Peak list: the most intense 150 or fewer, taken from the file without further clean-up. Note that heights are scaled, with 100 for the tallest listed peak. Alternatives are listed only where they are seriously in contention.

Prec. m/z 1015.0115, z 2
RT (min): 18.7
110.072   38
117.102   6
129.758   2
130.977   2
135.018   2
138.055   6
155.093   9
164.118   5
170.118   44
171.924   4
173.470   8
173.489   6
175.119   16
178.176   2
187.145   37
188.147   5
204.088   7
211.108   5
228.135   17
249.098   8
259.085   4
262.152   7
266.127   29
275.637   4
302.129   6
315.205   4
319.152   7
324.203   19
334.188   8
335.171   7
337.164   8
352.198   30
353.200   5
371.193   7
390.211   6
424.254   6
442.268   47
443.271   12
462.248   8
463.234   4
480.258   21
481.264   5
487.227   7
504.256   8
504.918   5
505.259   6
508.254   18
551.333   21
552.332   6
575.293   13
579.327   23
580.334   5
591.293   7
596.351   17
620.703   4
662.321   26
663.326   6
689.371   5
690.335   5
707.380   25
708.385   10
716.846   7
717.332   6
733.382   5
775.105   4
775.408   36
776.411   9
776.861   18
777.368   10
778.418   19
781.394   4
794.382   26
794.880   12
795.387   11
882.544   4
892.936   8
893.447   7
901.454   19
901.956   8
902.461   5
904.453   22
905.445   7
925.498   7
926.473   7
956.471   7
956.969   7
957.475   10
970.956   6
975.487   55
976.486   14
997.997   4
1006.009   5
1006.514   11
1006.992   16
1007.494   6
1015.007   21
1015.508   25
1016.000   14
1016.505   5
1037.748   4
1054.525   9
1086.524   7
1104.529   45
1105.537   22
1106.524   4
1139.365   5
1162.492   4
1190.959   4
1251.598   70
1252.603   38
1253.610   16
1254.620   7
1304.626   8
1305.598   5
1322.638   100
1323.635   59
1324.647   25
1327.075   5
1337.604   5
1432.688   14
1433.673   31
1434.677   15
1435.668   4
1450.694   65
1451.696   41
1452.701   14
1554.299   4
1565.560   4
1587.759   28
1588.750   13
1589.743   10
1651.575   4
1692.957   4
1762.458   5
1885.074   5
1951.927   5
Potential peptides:
  VQK(+86.04)HQAFEAELSANQSR	90%
Formula: C86H137N27O30
Theoretical neutral mass: 2028.0025 Da
Share of listed intensity explained: 76%
Bond coverage: 15 of 16
Protein: Spectrin alpha chain, non-erythrocytic 1 (Sptan1, P16546)
Protein positions: 611-627
Precursor neutral mass: 2028.008 Da
Stretches of unproven order: V1-Q2
Peak assignments: 175.119 = y1, 262.152 = y2, 390.211 = y3, 504.256 = y4, 575.293 = y5, 662.321 = y6, 775.408 = y7, 904.453 = y8, 975.487 = y9, 1104.529 = y10, 1251.598 = y11, 1322.638 = y12, 1450.694 = y13, 1587.759 = y14, 794.382 = y14++, 901.454 = y15++, 228.135 = b2, 442.268 = b3, 579.327 = b4, 707.380 = b5, 778.418 = b6, 925.498 = b7, 1054.525 = b8, 487.227 = y4-NH3, 957.475 = y9-H2O, 1086.524 = y10-H2O, 1304.626 = y12-H2O, 1305.598 = y12-NH3, 1432.688 = y13-H2O, 1433.673 = y13-NH3, 716.846 = y13-H2O++, 717.332 = y13-NH3++, 892.936 = y15-NH3++, 956.471 = y16-H2O++, 211.108 = b2-NH3, 424.254 = b3-H2O, 689.371 = b5-H2O, 551.333 = a4, 1006.009 = precursor-H2O++, 1015.007 = precursor++, 266.127 = int(HQ), 324.203 = int(K(+86.04)H-CO), 337.164 = int(HQA), 352.198 = int(K(+86.04)H), 480.258 = int(QK(+86.04)H), 110.072 = imm H, 353.200 = int(K(+86.04)H) 13C, 443.271 = b3 13C, 481.264 = int(QK(+86.04)H) 13C, 552.332 = a4 13C, 580.334 = b4 13C, 663.326 = y6 13C, 708.385 = b5 13C, 776.411 = y7 13C, 794.880 = y14++ 13C, 795.387 = y14++ 13C2, 901.956 = y15++ 13C, 902.461 = y15++ 13C2, 956.969 = y16-H2O++ 13C, 976.486 = y9 13C, 1006.514 = precursor-H2O++ 13C, 1015.508 = precursor++ 13C, 1105.537 = y10 13C, 1252.603 = y11 13C, 1253.610 = y11 13C2, 1254.620 = y11 13C3, 1323.635 = y12 13C, 1324.647 = y12 13C2, 1434.677 = y13-NH3 13C, 1435.668 = y13-NH3 13C2, 1451.696 = y13 13C, 1452.701 = y13 13C2, 1588.750 = y14 13C, 1589.743 = y14 13C2

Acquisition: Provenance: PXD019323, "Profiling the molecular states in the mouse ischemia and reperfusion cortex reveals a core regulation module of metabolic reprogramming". The sample originates from Mus musculus. The protease here was trypsin. Recorded with HCD fragmentation (instrument: Q Exactive Plus).